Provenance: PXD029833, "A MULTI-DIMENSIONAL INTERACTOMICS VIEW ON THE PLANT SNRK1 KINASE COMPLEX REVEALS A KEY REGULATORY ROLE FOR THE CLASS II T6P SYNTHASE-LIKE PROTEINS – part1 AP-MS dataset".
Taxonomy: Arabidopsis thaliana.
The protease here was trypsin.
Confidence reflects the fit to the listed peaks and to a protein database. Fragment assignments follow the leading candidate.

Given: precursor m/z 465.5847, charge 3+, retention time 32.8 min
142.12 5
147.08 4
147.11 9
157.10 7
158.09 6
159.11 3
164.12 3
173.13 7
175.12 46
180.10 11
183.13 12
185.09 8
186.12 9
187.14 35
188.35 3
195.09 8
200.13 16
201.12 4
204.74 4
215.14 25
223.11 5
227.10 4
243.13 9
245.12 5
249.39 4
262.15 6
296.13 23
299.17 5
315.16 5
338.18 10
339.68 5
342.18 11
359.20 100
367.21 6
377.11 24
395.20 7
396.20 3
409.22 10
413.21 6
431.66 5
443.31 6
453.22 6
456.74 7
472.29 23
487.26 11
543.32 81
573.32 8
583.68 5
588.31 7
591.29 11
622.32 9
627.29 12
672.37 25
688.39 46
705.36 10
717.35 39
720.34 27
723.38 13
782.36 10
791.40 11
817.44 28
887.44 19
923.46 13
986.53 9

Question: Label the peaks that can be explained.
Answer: y1 +R = 175.12 | y2 +S = 262.15 | y3 +P = 359.20 | y3(2+) = 180.10 | y4 +L = 472.29 | y5 +A = 543.32 | y6 +E = 672.37 | y9 +VNT = 986.53 | b2 +LT = 215.14 | b4 +GH = 409.22 | b7 +VNT = 723.38 | b9 +EA = 923.46 | y1-NH3 = 158.09 | y2-NH3 = 245.12 | y3-NH3 = 342.18 | b7-H2O = 705.36 | b9-H2O(2+) = 453.22 | a2 = 187.14 | int. PS-CO = 157.10 | int. PS = 185.09 | int. GH = 195.09 | int. TGH = 296.13 | int. VNT = 315.16 | int. TGHV = 395.20

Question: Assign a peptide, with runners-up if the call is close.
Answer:
1. LTGHVNTEALPSR: almost certain

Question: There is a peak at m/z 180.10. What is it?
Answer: m/z 180.10 is due to y3(2+), that is, the last 3 residues (PSR), charge 2+.

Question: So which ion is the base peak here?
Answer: The identity of the m/z 359.20 peak is y3: the last 3 residues (PSR), charge 1+.

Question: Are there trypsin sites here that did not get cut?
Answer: No, none.